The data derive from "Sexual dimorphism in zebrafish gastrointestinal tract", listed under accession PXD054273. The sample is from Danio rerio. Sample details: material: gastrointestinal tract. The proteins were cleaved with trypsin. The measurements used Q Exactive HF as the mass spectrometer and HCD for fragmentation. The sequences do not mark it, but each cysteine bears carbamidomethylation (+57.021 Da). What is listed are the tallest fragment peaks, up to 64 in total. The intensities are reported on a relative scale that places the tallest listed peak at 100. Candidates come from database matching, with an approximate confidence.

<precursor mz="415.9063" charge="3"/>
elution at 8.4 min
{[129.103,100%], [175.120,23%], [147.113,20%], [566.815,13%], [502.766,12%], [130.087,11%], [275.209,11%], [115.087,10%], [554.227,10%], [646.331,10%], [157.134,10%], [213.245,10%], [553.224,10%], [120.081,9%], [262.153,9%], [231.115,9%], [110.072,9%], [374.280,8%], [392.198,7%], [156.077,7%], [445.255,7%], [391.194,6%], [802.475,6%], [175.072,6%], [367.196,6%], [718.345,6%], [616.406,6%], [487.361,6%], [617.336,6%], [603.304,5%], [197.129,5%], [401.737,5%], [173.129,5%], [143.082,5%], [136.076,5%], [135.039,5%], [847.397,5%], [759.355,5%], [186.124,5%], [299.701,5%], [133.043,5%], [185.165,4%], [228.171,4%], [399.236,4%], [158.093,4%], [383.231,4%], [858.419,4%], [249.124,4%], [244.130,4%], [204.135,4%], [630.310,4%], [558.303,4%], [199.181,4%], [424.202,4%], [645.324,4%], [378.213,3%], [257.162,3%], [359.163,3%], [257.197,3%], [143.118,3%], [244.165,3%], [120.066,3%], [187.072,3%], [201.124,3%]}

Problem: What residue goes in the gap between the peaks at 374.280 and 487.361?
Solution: The gap comes to 113.081. The residue that fits is leucine or isoleucine (L/I), residue mass 113.084.

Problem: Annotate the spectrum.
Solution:
mz,ion
147.113,y1 +K
275.209,y2 +K
374.280,y3 +V
487.361,y4 +L
616.406,y5 +E
802.475,y7 +GE
401.737,y7^2
445.255,y8^2 +S
502.766,y9^2 +D
566.815,y10^2 +K
378.213,y10^3
630.310,b6
759.355,b7 +E
129.103,y1-H2O
130.087,y1-NH3
257.197,y2-H2O
299.701,y5-H2O^2
558.303,y10-NH3^2

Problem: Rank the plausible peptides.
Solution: IKDSGEELVKK, 0.99